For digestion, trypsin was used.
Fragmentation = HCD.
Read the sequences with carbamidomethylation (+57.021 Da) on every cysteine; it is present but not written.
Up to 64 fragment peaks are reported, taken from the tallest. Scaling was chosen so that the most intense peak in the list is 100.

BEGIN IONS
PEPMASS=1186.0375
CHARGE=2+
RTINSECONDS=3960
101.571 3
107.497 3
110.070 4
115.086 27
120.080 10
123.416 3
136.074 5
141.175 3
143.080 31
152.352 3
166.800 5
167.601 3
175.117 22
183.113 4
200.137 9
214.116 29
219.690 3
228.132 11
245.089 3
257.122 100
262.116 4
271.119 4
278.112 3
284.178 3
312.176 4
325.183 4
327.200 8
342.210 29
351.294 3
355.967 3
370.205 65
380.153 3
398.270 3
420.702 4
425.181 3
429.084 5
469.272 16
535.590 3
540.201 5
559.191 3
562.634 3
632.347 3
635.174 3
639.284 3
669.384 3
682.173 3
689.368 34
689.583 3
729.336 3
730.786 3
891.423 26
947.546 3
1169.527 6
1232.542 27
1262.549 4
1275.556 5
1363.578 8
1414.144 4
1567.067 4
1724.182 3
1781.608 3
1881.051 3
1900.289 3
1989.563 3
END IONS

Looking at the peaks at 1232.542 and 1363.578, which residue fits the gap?
The peaks are 131.036 apart, matching methionine (M) with residue mass 131.040.

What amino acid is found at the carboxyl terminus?
That is arginine (R).

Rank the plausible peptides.
(carb)-VNIVFNYDMPEDSDTYLHR
Estimated confidence: 99%

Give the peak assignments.
y1 at 175.117, y2 at 312.176, y5 at 689.368, y7 at 891.423, y10 at 1232.542, y11 at 1363.578, b1 at 143.080, b2 at 257.122, b3 at 370.205, b4 at 469.272, a1 at 115.086, a3 at 342.210, internal NI-CO at 200.137, internal NI at 228.132, internal FN at 262.116, internal NY at 278.112, internal NIV at 327.200, internal FNY at 425.181, internal FNYD at 540.201, imm. H at 110.070, imm. F at 120.080, imm. Y at 136.074